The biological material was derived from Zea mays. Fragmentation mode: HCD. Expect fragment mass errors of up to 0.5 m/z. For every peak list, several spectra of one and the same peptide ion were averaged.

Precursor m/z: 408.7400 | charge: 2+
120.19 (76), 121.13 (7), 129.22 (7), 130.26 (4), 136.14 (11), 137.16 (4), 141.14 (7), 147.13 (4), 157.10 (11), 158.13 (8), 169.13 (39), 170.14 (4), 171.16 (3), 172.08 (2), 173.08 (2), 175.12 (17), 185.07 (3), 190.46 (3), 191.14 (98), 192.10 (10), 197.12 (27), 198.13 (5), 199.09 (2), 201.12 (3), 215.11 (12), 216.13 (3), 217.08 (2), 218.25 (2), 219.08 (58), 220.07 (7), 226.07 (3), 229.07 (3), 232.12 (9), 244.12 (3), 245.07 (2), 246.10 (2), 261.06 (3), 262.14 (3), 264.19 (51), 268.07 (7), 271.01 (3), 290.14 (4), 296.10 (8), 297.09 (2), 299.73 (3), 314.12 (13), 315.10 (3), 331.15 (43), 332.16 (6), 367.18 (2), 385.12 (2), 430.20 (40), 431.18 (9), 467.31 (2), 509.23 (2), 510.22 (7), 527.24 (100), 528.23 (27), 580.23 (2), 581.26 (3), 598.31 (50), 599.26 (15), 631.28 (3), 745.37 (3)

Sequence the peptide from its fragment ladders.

The precursor at m/z 408.7400, charge 2+, has a neutral mass of 815.465 Da.

y ladder, read from the C-terminal end, beginning with water plus a proton (19.018):
y1 175.12: +156.10 = R
y2 232.12: +57.00 = G
y3 331.15: +99.03 = V
y4 430.20: +99.05 = V
y5 527.24: +97.04 = P
y6 598.31: +71.07 = A
y7 745.37: +147.06 = F
Last y ion to whole peptide (MH+): 71.10 = A

Series: b; read from: N-terminus; start: a proton (1.007):
b2 219.08: +218.07 = tentatively A + F, or A + M(+15.99), or C + D, or M + S, order unknown
b3 290.14: +71.06 = A

The spectrum matches AFAPVVGR, whose calculated mass is 815.465 Da.

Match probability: 0.99
Explained peaks:
* 120.19 = F immonium
* 157.10 = y1-H2O
* 175.12 = y1
* 191.14 = a2
* 201.12 = b2-H2O
* 215.11 = y2-NH3
* 219.08 = b2
* 232.12 = y2
* 264.19 = y5++
* 290.14 = b3
* 314.12 = y3-NH3
* 331.15 = y3
* 430.20 = y4
* 431.18 = y4 isotope
* 509.23 = y5-H2O
* 510.22 = y5-NH3
* 527.24 = y5
* 528.23 = y5 isotope
* 581.26 = y6-NH3
* 598.31 = y6
* 599.26 = y6 isotope
* 745.37 = y7